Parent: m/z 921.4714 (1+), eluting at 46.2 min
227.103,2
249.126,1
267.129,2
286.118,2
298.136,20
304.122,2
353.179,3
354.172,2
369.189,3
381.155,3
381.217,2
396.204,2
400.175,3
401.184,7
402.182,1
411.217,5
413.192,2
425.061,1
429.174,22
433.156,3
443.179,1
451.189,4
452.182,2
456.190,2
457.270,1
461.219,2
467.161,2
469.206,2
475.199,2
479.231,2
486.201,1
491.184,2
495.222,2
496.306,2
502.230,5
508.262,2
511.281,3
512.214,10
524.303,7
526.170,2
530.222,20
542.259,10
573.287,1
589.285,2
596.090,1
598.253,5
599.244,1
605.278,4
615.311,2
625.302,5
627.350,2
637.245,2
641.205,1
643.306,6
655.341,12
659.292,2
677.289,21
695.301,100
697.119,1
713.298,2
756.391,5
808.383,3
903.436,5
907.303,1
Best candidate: LIPEAMTF
Conf.: 99%
Mods: none | Molecular formula: C43H68N8O12S | Intensity explained: 64% | Backbone bonds with an ion: 7 of 7 | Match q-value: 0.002 | Protein: Synaptic vesicle membrane protein VAT-1 homolog (VAT1, Q99536) | Position in protein: 156-163 | Neutral mass: 920.464 Da | Residues whose order the peaks leave open: none
Explained peaks: 267.13 y2 | 469.21 y4 | 598.25 y5 | 695.30 y6 | 808.38 y7 | 524.30 b5 | 655.34 b6 | 756.39 b7 | 677.29 y6-H2O | 496.31 a5 | 627.35 a6 | 227.10 int PE | 298.14 int PEA | 411.22 int IPEA | 429.17 int PEAM | 530.22 int PEAMT

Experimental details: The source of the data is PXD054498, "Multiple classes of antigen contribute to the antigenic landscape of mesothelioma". Sample source (organism): Homo sapiens. The sample: material: pleural effusion cells; clinical group: epithelioid malignant pleural mesothelioma; extract: HLA class I peptides (W6/32 immunoprecipitation). No protease was used to prepare these peptides. Measurements were performed with Bruker Daltonics timsTOF series as the instrument.